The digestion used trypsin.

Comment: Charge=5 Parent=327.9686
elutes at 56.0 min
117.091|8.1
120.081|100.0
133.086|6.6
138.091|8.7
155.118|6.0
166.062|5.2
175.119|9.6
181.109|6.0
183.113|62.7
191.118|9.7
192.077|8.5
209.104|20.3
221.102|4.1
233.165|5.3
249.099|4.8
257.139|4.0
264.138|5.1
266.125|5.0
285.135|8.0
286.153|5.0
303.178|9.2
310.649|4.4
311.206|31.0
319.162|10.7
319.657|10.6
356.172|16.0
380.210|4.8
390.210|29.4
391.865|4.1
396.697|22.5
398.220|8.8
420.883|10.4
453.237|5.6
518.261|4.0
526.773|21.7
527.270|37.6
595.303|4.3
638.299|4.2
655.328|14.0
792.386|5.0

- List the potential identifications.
  EVFAHFIHQHSQR (high)

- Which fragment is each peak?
  - imm(F), 120.08
- y4, 527.27
- y3, 390.21
- y6^2+, 396.70
- y8^2+, 526.77
- internal AH, 209.10
- internal FAH, 356.17
- y5, 655.33
- y5-H2O^2+, 319.16
- y5-NH3^2+, 319.66
- y10^3+, 420.88
- y1, 175.12
- y2, 303.18
- internal HFI, 398.22
- internal HF, 285.14
- internal AH-CO, 181.11
- y7^2+, 453.24
- y4^2+, 264.14
- internal HQ, 266.13
- y2-NH3, 286.15
- y6, 792.39
- y9^2+, 595.30
- y5-NH3, 638.30
- internal HF-CO, 257.14
- y8-NH3^2+, 518.26